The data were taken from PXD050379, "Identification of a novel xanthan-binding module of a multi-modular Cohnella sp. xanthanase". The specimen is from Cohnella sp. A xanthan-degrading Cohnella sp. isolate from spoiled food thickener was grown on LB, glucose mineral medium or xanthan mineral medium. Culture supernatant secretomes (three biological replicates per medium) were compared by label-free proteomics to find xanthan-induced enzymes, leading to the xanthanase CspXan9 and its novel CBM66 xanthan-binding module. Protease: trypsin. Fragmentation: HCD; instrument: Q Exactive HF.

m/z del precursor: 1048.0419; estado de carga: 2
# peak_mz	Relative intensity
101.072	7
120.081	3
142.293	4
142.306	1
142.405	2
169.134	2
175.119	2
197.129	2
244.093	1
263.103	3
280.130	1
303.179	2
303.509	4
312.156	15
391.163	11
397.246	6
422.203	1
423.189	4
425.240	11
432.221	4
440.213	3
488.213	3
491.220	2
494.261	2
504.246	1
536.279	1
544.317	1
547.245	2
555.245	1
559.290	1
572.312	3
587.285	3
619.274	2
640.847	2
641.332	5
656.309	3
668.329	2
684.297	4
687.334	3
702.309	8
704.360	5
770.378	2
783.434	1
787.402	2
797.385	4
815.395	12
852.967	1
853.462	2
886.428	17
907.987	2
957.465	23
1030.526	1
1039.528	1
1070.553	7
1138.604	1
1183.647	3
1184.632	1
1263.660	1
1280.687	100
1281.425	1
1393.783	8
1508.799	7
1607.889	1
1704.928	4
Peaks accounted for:
1280.687,y12
957.465,y9
886.428,y8
312.156,int PVD
815.395,b7
391.163,b3
425.240,int PVDI
1393.783,y13
702.309,b6
1508.799,y14
101.072,Imm-Q
1070.553,y10
432.221,y4
684.297,b6-H2O
797.385,b7-H2O
1704.928,y16
263.103,b2
440.213,int DQPV
1183.647,y11
587.285,b5
120.081,Imm-F
488.213,b4
197.129,int PV
787.402,a7
547.245,y5
907.987,y17-H2O++
640.847,y12++
303.179,y3
853.462,y16++ iso1
169.134,int PV-CO
175.119,y1
1138.604,b10
559.290,a5
1263.660,y12-NH3
852.967,y16++
1039.528,prec-NH3++
1607.889,y15
244.093,int DQ
Best candidate: FDQPVDIPLIAPIEDEGAR
Match confidence: almost certain
Mods: none
Error: +2.8 ppm
Matched intensity: 82%
Cleavages seen: 14 of 18
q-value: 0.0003
Source protein: Gfo/Idh/MocA family oxidoreductase (KB449_25270, A0ABT6TN53)
Location: 290-308
Observed mass: 2094.069 Da
Order not shown by the fragments: F1-D2, P12-E14, G17-A18